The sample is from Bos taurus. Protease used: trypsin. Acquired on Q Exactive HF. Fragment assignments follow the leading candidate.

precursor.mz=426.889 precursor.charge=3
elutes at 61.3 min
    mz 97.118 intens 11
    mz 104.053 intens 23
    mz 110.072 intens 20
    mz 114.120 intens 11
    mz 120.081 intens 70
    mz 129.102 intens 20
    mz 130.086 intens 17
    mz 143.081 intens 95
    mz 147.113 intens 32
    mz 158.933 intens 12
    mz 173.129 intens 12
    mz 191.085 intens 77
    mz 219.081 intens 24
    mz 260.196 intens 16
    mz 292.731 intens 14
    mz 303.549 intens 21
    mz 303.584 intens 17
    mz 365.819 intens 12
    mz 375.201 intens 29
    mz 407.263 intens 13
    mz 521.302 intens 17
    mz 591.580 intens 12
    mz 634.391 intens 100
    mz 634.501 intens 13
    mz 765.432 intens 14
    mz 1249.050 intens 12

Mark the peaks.
104.053	Imm-M
120.081	Imm-F
129.102	y1-H2O
130.086	y1-NH3
147.113	y1
260.196	y2
375.201	internal LNF
407.263	y3
521.302	y4
634.391	y5

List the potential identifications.
EAMNQALNFIK
Match probability: 0.99

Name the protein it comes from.
Villin-1 (VIL1, Q3SZP7), residues 310 to 320.